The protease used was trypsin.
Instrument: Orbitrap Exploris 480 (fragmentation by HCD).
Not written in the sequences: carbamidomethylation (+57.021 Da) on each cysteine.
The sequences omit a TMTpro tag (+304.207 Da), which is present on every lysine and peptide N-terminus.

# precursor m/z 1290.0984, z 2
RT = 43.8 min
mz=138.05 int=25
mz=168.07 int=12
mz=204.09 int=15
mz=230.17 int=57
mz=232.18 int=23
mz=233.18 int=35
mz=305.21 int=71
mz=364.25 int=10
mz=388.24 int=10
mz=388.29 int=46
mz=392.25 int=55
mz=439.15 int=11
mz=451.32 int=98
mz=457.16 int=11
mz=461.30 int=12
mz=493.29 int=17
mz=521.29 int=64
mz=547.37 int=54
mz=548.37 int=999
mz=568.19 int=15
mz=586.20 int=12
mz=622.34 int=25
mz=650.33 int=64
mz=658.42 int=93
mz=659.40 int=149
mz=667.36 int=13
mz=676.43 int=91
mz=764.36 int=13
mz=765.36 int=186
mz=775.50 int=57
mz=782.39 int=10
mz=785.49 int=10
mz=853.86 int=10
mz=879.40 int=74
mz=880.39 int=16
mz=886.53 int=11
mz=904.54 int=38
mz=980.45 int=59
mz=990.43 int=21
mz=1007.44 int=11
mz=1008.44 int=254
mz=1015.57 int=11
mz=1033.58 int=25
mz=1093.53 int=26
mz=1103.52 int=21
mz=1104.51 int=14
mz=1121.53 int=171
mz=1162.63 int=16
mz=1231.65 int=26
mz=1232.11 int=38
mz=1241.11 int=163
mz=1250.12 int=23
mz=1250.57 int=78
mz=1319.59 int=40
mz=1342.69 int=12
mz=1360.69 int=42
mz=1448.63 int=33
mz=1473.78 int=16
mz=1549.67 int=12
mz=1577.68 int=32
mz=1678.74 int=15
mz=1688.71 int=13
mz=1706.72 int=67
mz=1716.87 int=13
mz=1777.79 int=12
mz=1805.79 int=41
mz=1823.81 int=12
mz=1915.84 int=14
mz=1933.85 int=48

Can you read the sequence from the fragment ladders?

The neutral mass calculated from the precursor m/z 1290.0984 and charge 2+ is 2578.182 Da.

With water plus a proton (19.018) as the starting point, the y ladder from the C-terminus reads:
y1 451.32: +432.30 = K(+304.21)
y2 548.37: +97.05 = P
y3 676.43: +128.06 = Q
y4 775.50: +99.07 = V
y5 904.54: +129.04 = E
y6 1033.58: +129.04 = E
y7 1162.63: +129.05 = E
Between the last y ion and the whole peptide (MH+): 1416.56 = an open gap

From the N-terminus, the b series, with one proton (1.007) as its origin:
b1 392.25: +391.24 = S with the terminal +304.21
b2 521.29: +129.04 = E
b3 650.33: +129.04 = E
b4 765.36: +115.03 = D
b5 879.40: +114.04 = N
b6 1008.44: +129.04 = E
b7 1121.53: +113.09 = L/I
b8 1250.57: +129.04 = E

From b 1250.57, y 1162.63 and the neutral mass: 167.00 = S(+79.97)

The peptide assignment is SEEDNEIES(+79.97)EEEVQPK, for which the calculated mass is 2578.182 Da. Note that the steps do not separate L from I.

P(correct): 99%
Labelled peaks:
y1 451.32
y2 548.37
y3 676.43
y4 775.50
y5 904.54
y6 1033.58
y7 1162.63
b1 392.25
b2 521.29
b3 650.33
b4 765.36
b5 879.40
b6 1008.44
b7 1121.53
b8 1250.57
y3-H2O 658.42
y3-NH3 659.40
y5-H2O 886.53
y6-H2O 1015.57
y8-H3PO4 1231.65
y9-H3PO4 1360.69
y10-H3PO4 1473.78
y12-H3PO4 1716.87
b6-H2O 990.43
b7-H2O 1103.52
b7-NH3 1104.51
b9-H3PO4 1319.59
b10-H3PO4 1448.63
b11-H3PO4 1577.68
b12-H3PO4 1706.72
b13-H3PO4 1805.79
b14-H3PO4 1933.85
a1 364.25
a2 493.29
a3 622.34
a6 980.45
a7 1093.53
precursor-H3PO4^2 1241.11
tag ion 305.21